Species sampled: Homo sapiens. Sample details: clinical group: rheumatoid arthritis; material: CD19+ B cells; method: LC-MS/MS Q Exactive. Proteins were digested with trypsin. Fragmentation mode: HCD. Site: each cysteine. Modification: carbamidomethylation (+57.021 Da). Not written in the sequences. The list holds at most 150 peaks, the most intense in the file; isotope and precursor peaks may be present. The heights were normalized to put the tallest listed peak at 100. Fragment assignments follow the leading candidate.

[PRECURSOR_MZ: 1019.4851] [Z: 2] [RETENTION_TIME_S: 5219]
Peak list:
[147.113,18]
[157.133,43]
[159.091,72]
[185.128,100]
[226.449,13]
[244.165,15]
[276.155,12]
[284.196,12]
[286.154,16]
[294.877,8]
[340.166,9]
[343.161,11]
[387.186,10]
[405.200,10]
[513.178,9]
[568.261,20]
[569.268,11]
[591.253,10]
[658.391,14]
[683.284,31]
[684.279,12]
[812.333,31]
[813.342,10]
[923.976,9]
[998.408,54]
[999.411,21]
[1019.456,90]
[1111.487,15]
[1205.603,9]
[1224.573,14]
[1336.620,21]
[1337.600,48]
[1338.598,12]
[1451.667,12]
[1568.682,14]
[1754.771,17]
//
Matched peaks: {"185.128": "b2", "159.091": "immonium W", "998.408": "y7", "157.133": "a2", "812.333": "y6", "683.284": "y5", "999.411": "y7 iso1", "568.261": "y4", "147.113": "y1", "286.154": "internal VW", "1111.487": "y8", "1224.573": "y9", "284.196": "b3", "276.155": "y2", "343.161": "internal NDL", "569.268": "y4 iso1", "405.200": "y3", "813.342": "y6 iso1", "387.186": "y3-H2O"}
Suggested sequence: AIVWNNDLLWEDYEEK selected as M+1
Match confidence: more likely than not
Other possibilities: AIVWN[Deamidated]NDLLWEDYEEK, less likely; AIVWNN[Deamidated]DLLWEDYEEK, less likely
Protein's organism: Homo sapiens